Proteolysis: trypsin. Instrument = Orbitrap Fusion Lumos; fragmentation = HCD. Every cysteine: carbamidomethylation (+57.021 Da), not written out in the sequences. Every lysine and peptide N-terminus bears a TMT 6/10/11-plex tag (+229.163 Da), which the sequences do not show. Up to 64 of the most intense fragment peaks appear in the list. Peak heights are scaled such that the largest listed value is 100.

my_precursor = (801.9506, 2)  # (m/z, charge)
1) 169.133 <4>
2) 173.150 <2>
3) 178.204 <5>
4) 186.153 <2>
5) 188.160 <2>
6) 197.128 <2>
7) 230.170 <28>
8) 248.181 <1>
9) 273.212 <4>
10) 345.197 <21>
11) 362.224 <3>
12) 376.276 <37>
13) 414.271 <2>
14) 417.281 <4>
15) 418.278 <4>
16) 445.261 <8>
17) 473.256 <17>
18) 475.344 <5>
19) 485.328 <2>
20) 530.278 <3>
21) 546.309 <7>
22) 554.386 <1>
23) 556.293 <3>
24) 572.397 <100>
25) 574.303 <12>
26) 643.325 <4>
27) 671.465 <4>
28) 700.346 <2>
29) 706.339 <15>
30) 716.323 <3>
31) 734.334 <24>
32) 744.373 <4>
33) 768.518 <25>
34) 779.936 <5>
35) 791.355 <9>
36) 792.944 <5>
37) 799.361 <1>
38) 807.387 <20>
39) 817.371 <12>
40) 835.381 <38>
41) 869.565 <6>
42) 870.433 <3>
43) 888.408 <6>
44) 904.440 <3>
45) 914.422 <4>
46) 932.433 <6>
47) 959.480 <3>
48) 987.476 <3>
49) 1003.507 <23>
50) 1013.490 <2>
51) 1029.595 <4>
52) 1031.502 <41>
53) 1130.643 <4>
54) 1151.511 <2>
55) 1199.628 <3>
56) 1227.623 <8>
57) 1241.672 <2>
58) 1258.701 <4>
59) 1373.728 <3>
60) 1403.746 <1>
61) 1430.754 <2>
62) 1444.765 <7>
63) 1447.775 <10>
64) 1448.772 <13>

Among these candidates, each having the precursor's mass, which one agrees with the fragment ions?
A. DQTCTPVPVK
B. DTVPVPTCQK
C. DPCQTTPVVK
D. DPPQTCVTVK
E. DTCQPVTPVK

Which one? A, DQTCTPVPVK.

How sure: very strong
Explained peaks:
internal-PV-CO: 169.13
internal-PV: 197.13
cleaved tag: 230.17
b1: 345.20
y1: 376.28
a2: 445.26
b2: 473.26
y2: 475.34
a3: 546.31
y3-H2O: 554.39
b3-H2O: 556.29
y3: 572.40
b3: 574.30
y4: 671.47
a4: 706.34
b4-H2O: 716.32
b4: 734.33
y5: 768.52
p-H2O²⁺: 792.94
a5: 807.39
b5-H2O: 817.37
b5: 835.38
y6: 869.57
a6: 904.44
b6-H2O: 914.42
b6: 932.43
a7: 1003.51
b7-H2O: 1013.49
y7: 1029.60
b7: 1031.50
y8: 1130.64
a9: 1199.63
b9: 1227.62
y9-NH3: 1241.67
y9: 1258.70